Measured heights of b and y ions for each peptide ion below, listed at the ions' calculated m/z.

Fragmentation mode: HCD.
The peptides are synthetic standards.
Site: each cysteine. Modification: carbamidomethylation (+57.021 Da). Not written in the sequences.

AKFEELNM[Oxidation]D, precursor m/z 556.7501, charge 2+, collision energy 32
200.139 | 100 "b2"
281.080 | 98 "y2"
395.123 | 57 "y3"
718.377 | 48 "b6"
605.293 | 47 "b5"
832.420 | 35 "b7"
476.250 | 32 "b4"
347.208 | 29 "b3"
134.045 | 17 "y1"
508.207 | 9 "y4"

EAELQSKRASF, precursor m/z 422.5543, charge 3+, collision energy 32
695.383 | 100 "y6"
468.767 | 85 "y8 2+"
166.086 | 62 "y1"
533.288 | 59 "y9 2+"
823.442 | 45 "y7"
412.225 | 33 "y7 2+"
348.195 | 32 "y6 2+"
480.257 | 22 "y4"
608.352 | 20 "y5"
568.807 | 17 "y10 2+"
201.087 | 16 "b2"
253.118 | 12 "y2"
550.788 | 6 "b10 2+"
936.526 | 6 "y8"

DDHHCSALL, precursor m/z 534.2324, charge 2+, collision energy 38
376.624 | 100 "b6 2+"
368.120 | 77 "b3"
505.179 | 62 "b4"
823.279 | 56 "b7"
132.102 | 52 "y1"
752.242 | 40 "b6"
333.108 | 37 "b5 2+"
665.210 | 37 "b5"
412.143 | 33 "b7 2+"
245.186 | 31 "y2"
253.093 | 7 "b4 2+"
936.363 | 6 "b8"
231.061 | 5 "b2"

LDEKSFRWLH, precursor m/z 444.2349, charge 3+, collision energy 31
156.077 | 100 "y1"
609.307 | 51 "y9 2+"
487.272 | 24 "y7 2+"
551.793 | 24 "y8 2+"
845.442 | 24 "y6"
229.118 | 13 "b2"
1062.537 | 13 "b8"
758.410 | 9 "y5"
423.224 | 7 "y6 2+"
269.161 | 5 "y2"
531.772 | 3 "b8 2+"
973.537 | 3 "y7"
611.341 | 2 "y4"

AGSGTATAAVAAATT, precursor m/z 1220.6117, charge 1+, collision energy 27
787.394 | 100 "b10"
688.326 | 90 "b9"
858.432 | 87 "b11"
929.469 | 83 "b12"
1000.506 | 58 "b13"
617.289 | 39 "b8"
1101.553 | 26 "b14"
546.252 | 19 "b7"
445.204 | 11 "b6"

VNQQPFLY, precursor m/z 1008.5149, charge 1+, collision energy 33
539.286 | 100 "y4"
342.177 | 78 "b3"
295.165 | 44 "y2"
470.236 | 39 "b4"
214.119 | 28 "b2"
442.234 | 9 "y3"
567.289 | 8 "b5"
182.081 | 7 "y1"
714.357 | 7 "b6"
667.345 | 4 "y5"

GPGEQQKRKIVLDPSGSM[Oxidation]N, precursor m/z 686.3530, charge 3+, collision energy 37
725.412 | 100 "b13 2+"
667.899 | 28 "b12 2+"
133.061 | 24 "y1"
611.357 | 24 "b11 2+"
280.096 | 22 "y2"
845.965 | 22 "b16 2+"
155.081 | 17 "b2"
561.823 | 17 "b10 2+"
889.481 | 17 "b17 2+"
817.455 | 15 "b15 2+"
212.103 | 11 "b3"
341.146 | 11 "b4"
505.281 | 10 "b9 2+"
1449.817 | 10 "b13"
608.234 | 7 "y6"
367.128 | 6 "y3"
881.459 | 6 "b8"
773.939 | 5 "b14 2+"
469.204 | 4 "b5"
1009.554 | 3 "b9"
1122.638 | 3 "b10"
597.263 | 2 "b6"
1221.706 | 2 "b11"
1334.790 | 2 "b12"

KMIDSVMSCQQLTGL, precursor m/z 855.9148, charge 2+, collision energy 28
290.171 | 100 "y3"
805.395 | 95 "b7"
654.791 | 86 "b11 2+"
674.354 | 84 "b6"
761.857 | 58 "b13 2+"
1308.574 | 51 "b11"
711.333 | 49 "b12 2+"
892.427 | 44 "b8"
488.254 | 43 "b4"
189.123 | 39 "y2"
373.227 | 38 "b3"
1421.659 | 33 "b12"
403.255 | 27 "y4"
1052.457 | 24 "b9"
132.102 | 20 "y1"
575.286 | 20 "b5"
531.314 | 18 "y5"
590.762 | 16 "b10 2+"
819.403 | 13 "y7"

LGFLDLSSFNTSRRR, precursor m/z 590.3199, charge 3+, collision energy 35
669.847 | 100 "y11 2+"
612.334 | 62 "y10 2+"
726.389 | 52 "y12 2+"
175.119 | 51 "y1"
555.792 | 43 "y9 2+"
828.434 | 43 "y14 2+"
318.181 | 33 "b3"
171.113 | 16 "b2"
799.924 | 14 "y13 2+"
512.276 | 11 "y8 2+"
468.760 | 3 "y7 2+"
546.292 | 3 "b5"
331.220 | 2 "y2"
338.204 | 1 "y5 2+"
395.226 | 1 "y6 2+"
431.265 | 1 "b4"

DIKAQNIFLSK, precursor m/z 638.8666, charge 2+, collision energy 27
524.811 | 100 "y9 2+"
581.353 | 61 "y10 2+"
920.520 | 45 "y8"
234.145 | 27 "y2"
849.483 | 15 "y7"
494.297 | 13 "y4"
1048.615 | 12 "y9"
347.229 | 11 "y3"
428.250 | 11 "b4"
147.113 | 8 "y1"
721.424 | 8 "y6"
229.118 | 5 "b2"
783.436 | 5 "b7"
930.504 | 5 "b8"
1043.588 | 5 "b9"
357.213 | 4 "b3"
556.309 | 4 "b5"
670.352 | 4 "b6"
607.381 | 3 "y5"
392.222 | 2 "b7 2+"
465.756 | 2 "b8 2+"
1130.620 | 2 "b10"

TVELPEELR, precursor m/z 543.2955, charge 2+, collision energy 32
643.341 | 100 "y5"
885.468 | 95 "y7"
201.123 | 57 "b2"
330.166 | 39 "b3"
756.425 | 30 "y6"
322.174 | 20 "y5 2+"
288.203 | 11 "y2"
417.246 | 6 "y3"
175.119 | 5 "y1"
546.288 | 4 "y4"
378.716 | 2 "y6 2+"
443.250 | 2 "b4"
984.536 | 1 "y8"

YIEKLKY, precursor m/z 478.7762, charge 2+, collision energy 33
680.398 | 100 "y5"
310.176 | 48 "y2"
793.482 | 44 "y6"
182.081 | 36 "y1"
277.155 | 29 "b2"
551.355 | 26 "y4"
423.260 | 22 "y3"
397.245 | 17 "y6 2+"
647.376 | 17 "b5"
406.197 | 7 "b3"
534.292 | 6 "b4"
775.471 | 4 "b6"
388.239 | 2 "b6 2+"

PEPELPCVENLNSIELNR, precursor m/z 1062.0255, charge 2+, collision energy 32
227.103 | 100 "b2"
1557.769 | 88 "y13"
779.388 | 29 "y13 2+"
453.198 | 27 "b4"
1201.617 | 19 "y10"
566.282 | 18 "b5"
845.448 | 14 "y7"
948.978 | 13 "y16 2+"
1072.575 | 13 "y9"
531.289 | 11 "y4"
402.246 | 10 "y3"
731.405 | 8 "y6"
835.930 | 8 "y14 2+"
1300.686 | 8 "y11"
958.532 | 7 "y8"
1460.716 | 7 "y12"
1670.853 | 6 "y14"
289.162 | 5 "y2"
324.155 | 5 "b3"
175.119 | 4 "y1"
1896.948 | 4 "y16"
644.373 | 3 "y5"
663.335 | 1 "b6"
922.434 | 1 "b8"
1799.896 | 1 "y15"

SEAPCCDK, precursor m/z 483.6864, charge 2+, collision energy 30
217.082 | 100 "b2"
679.254 | 91 "y5"
750.291 | 55 "y6"
340.131 | 50 "y5 2+"
582.201 | 22 "y4"
422.170 | 15 "y3"
375.649 | 14 "y6 2+"
288.119 | 13 "b3"
147.113 | 4 "y1"
262.140 | 2 "y2"